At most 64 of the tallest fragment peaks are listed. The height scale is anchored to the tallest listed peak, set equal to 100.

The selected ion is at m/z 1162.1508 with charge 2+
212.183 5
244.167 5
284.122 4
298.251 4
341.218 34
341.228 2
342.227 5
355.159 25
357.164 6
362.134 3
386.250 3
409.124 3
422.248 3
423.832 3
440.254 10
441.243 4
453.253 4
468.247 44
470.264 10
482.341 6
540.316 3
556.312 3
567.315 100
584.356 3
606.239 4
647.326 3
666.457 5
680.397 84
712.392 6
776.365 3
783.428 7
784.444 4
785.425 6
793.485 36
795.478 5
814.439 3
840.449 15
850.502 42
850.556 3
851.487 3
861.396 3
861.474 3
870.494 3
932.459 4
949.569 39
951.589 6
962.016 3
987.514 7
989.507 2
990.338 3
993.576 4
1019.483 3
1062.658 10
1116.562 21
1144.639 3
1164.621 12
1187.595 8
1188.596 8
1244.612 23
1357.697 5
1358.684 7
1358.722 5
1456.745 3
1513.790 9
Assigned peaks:
244.17  y2 +PK
341.22  y3 +P
470.26  y4 +E
712.39  y6 +EI
783.43  y7 +A
840.45  y8 +G
987.51  y9 +F
1116.56  y10 +E
1187.60  y11 +A
1244.61  y12 +G
1357.70  y13 +I
1456.75  y14 +V
1513.79  y15 +G
870.49  y17(2+) +LL
861.47  y17-H2O(2+)
284.12  b3-NH3
355.16  b4-NH3
468.25  b5-NH3
567.32  b6-NH3
680.40  b7-NH3
793.49  b8-NH3
850.50  b9-NH3
949.57  b10-NH3
1062.66  b11-NH3
1188.60  y11 isotope
Interpretation: QATAIVLLGVIGAEFGAEIEPPK
Probability: 99%
Alternative assignments: none
Modifications: none
Calculated mass: 2322.2835 Da
Mass error: +1.5 ppm
Bonds covered: 14 of 22
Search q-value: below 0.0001
Protein: WD repeat-containing protein 7 (WDR7, Q9Y4E6)
Location: 1123-1145
Organism: Homo sapiens
Order taken from the database: Q1-V6, E18-I19, P22-K23

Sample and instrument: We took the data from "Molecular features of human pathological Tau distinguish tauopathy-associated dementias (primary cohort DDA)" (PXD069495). Species sampled: Homo sapiens. The sample: material: cerebral cortex; clinical group: chronic traumatic encephalopathy; extract: sarkosyl-insoluble fraction. The proteins were cleaved with trypsin. The instrument used was timsTOF Pro.